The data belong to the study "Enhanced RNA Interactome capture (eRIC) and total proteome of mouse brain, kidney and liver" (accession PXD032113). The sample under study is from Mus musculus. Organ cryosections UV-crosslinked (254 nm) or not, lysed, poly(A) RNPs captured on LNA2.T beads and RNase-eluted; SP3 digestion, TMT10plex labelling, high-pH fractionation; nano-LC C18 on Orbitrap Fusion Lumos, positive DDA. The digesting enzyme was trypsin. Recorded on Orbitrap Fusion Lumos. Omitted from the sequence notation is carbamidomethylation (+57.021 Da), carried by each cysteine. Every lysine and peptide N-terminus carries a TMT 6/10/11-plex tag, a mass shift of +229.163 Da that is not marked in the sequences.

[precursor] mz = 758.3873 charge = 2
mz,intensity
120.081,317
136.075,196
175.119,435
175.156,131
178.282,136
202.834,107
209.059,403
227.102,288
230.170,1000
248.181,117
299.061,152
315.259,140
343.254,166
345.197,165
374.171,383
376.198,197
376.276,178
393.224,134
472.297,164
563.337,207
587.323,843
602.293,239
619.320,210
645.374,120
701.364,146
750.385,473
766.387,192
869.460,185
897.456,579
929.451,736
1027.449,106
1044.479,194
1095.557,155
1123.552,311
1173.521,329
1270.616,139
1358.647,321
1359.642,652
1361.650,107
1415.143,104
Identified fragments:
- 230.170: tag ion
- 587.323: b3
- 929.451: y7
- 897.456: b5
- 750.385: b4
- 175.119: y1
- 374.171: internal FPE
- 1173.521: y9
- 120.081: Imm-F
- 1123.552: b7
- 227.102: internal PE
- 602.293: y5-NH3
- 619.320: y5
- 376.198: y3-NH3
- 136.075: Imm-Y
- 1044.479: y8
- 766.387: y6
- 869.460: a5
- 343.254: b1
- 472.297: b2
- 1095.557: a7
- 315.259: a1
- 1270.616: b8
- 393.224: y3
- 1027.449: y8-NH3
Candidate peptides: {"IEDYFPEFAR": "99%"}
Calculated monoisotopic mass: 1514.7608 Da; Precursor error: -0.5 ppm